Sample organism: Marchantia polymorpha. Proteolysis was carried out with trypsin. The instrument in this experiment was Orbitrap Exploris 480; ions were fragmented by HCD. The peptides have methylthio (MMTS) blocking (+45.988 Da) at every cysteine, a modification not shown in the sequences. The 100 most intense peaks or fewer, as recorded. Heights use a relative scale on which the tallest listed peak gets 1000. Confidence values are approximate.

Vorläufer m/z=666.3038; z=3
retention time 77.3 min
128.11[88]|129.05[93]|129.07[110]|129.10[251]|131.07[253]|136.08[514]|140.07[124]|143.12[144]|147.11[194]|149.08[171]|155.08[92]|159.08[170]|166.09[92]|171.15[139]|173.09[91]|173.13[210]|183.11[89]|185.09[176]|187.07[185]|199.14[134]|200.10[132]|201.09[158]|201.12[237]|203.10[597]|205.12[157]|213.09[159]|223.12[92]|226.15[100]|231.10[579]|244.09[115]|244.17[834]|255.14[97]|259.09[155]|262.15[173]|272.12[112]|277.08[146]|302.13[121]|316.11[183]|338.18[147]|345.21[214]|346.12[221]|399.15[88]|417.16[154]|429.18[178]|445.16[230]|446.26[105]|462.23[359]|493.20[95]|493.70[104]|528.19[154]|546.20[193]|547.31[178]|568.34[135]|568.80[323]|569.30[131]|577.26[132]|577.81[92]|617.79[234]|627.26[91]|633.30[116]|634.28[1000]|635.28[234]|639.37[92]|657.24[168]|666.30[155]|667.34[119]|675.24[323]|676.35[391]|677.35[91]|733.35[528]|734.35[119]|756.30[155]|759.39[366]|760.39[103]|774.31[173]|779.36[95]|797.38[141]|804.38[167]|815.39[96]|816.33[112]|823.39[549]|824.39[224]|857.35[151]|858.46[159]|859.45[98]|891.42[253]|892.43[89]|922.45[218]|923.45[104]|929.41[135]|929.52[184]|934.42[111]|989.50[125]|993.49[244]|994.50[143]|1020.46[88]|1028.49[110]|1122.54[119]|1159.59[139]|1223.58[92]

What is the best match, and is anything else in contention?
TEDAEEVTEAVM(+15.99)ETTTPK
Est. probability: 0.90
Lower-ranked matches: none

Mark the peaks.
129.10 y1-H2O | 147.11 y1 | 203.10 a2 | 213.09 b2-H2O | 226.15 y2-H2O | 231.10 b2 | 244.17 y2 | 302.13 int(TEA) | 316.11 int(EDA) | 345.21 y3 | 346.12 b3 | 399.15 b4-H2O | 417.16 b4 | 445.16 int(EDAE) | 446.26 y4 | 528.19 b5-H2O | 546.20 b5 | 547.31 y5 | 657.24 b6-H2O | 666.30 p(3+) | 675.24 b6 | 676.35 y6 | 677.35 y6+i | 756.30 b7-H2O | 759.39 y7-CH4SO | 760.39 y7-CH4SO+i | 774.31 b7 | 823.39 y7 | 824.39 y7+i | 857.35 b8-H2O | 858.46 y8-CH4SO | 859.45 y8-CH4SO+i | 922.45 y8 | 923.45 y8+i | 993.49 y9 | 994.50 y9+i | 1122.54 y10 | 1223.58 y11

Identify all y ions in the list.
y1, y2, y3, y4, y5, y6, y7, y8, y9, y10 and y11.

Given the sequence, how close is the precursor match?
Theoretical m/z 666.3016; mass error +3.3 ppm.

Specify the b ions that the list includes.
b2, b3, b4, b5, b6 and b7.